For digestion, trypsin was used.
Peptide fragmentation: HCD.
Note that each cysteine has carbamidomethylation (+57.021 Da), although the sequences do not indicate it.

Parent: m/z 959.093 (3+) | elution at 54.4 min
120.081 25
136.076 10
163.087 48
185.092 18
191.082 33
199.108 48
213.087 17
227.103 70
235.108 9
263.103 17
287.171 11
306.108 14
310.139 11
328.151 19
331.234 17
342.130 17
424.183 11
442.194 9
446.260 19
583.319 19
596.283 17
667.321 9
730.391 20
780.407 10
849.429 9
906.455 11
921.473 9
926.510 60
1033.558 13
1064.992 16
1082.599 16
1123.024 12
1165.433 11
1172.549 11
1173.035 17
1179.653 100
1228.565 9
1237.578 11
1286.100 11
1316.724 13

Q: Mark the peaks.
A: 120.08 is imm F; 136.08 is imm Y; 163.09 is a_1; 185.09 is int. DP-28; 191.08 is b_1; 199.11 is int. PE-28; 213.09 is int. DP; 227.10 is int. PE; 306.11 is b_2; 310.14 is int. PET-18; 328.15 is int. PET; 331.23 is y_3; 342.13 is int. DPE; 442.19 is int. PETN; 446.26 is y_4; 583.32 is y_5; 596.28 is int. PVFHD; 667.32 is int. PVFHDA; 730.39 is y_6; 906.46 is y_16^2; 926.51 is y_8; 1064.99 is y_19^2; 1082.60 is y_10; 1172.55 is y_21^2; 1179.65 is y_11; 1316.72 is y_12

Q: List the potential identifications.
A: (carb)-FDPETNSDDACTYHPGVPVFHDALK
P(correct): 99%

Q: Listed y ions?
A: y3, y4, y5, y6, y8, y10, y11, y12, y16, y19 and y21.

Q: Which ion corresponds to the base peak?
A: Peak m/z 1179.653 -> y_11: the last 11 residues (PGVPVFHDALK), charge 1+.

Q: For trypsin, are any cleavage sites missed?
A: Zero.